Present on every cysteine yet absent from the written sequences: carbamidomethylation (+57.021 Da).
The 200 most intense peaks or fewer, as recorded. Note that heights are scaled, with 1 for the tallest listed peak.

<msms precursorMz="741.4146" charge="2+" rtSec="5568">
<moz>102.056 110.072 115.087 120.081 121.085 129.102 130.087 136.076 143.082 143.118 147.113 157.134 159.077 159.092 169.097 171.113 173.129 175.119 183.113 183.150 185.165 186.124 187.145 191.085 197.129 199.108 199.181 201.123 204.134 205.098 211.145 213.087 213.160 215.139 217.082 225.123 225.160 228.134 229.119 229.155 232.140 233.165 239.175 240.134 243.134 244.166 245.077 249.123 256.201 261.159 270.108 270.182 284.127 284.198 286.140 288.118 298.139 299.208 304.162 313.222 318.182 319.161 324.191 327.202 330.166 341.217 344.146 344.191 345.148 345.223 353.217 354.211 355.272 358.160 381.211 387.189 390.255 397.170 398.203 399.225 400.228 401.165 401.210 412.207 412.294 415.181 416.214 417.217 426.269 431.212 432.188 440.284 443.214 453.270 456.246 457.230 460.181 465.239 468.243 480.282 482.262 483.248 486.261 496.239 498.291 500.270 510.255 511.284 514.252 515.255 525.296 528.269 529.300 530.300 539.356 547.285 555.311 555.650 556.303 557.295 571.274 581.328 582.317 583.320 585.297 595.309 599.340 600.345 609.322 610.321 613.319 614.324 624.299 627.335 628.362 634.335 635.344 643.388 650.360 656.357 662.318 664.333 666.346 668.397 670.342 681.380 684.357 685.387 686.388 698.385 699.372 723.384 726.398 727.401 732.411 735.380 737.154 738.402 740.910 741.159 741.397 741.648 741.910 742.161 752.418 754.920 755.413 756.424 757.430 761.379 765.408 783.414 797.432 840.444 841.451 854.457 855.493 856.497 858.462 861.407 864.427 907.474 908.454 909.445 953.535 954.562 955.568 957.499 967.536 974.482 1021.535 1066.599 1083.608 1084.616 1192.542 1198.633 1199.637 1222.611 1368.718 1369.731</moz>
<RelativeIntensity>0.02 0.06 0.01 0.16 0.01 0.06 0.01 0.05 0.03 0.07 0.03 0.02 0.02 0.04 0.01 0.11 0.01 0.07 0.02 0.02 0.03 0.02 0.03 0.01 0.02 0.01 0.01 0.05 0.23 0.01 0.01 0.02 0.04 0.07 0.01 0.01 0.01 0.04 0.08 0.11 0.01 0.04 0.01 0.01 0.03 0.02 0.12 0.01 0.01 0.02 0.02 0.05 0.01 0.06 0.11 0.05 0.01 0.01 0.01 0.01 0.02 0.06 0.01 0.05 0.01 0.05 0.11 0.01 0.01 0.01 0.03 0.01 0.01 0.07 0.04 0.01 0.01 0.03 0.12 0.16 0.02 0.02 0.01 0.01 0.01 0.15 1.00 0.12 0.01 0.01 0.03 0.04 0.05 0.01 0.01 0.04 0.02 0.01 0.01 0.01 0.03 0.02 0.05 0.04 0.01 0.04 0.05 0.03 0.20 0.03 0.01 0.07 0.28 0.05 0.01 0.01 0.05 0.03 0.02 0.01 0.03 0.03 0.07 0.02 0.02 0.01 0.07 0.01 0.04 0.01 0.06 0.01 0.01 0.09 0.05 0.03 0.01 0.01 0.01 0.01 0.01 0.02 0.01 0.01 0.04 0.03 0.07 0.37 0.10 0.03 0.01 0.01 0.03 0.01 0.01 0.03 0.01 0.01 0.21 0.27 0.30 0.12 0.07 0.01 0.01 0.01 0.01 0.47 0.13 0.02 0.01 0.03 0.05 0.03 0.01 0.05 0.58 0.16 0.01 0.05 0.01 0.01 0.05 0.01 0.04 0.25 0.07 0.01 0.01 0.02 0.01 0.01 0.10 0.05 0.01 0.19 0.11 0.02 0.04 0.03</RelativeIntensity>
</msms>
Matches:
1) LGIDEVVAGVLPDGK (0.99)
Modified residues: none | Monoisotopic mass: 1480.8137 Da | Precursor error: +0.6 ppm | Backbone bonds with an ion: 13 of 14 | Precursor neutral mass: 1480.815 Da | Order not fixed by the main ion series: L1-G2
Ions assigned:
102.056,imm(E)
129.102,y1-H2O
130.087,y1-NH3
143.118,a2
147.113,y1
171.113,b2
183.150,internal LP-CO
185.165,internal VL-CO
186.124,y2-H2O
201.123,internal ID-CO
204.134,y2
211.145,internal LP
213.087,internal PD
213.160,internal VL
217.082,internal DE-CO
228.134,internal VAG
229.119,internal ID
245.077,internal DE
256.201,a3
270.108,internal PDG
270.182,internal VVA
284.198,b3
286.140,internal GID
319.161,y3
327.202,internal VVAG
341.217,internal AGVL
344.146,internal DEV
345.148,internal DEV isotope
358.160,internal IDE
381.211,b4-H2O
398.203,y4-H2O
399.225,b4
400.228,b4 isotope
415.181,internal GIDE
416.214,y4
417.217,y4 isotope
443.214,internal DEVV
457.230,internal IDEV
500.270,a5
510.255,b5-H2O
511.284,y5-H2O
528.269,b5
529.300,y5
530.300,y5 isotope
599.340,a6
600.345,a6 isotope
609.322,b6-H2O
610.321,b6-H2O isotope
627.335,b6
628.362,y6
656.357,y13++
685.387,y7
686.388,y7 isotope
726.398,b7
727.401,b7 isotope
732.411,precursor-H2O++
756.424,y8
757.430,y8 isotope
797.432,b8
854.457,b9
855.493,y9
856.497,y9 isotope
953.535,b10
954.562,y10
955.568,y10 isotope
1083.608,y11
1084.616,y11 isotope
1198.633,y12
1199.637,y12 isotope

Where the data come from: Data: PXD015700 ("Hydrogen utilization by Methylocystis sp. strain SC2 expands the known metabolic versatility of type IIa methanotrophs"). The sample was taken from Methylocystis hydrogenophila. Sample conditions: strain: SC2; material: cells. Protease: trypsin. Mass spectrometer: Q Exactive.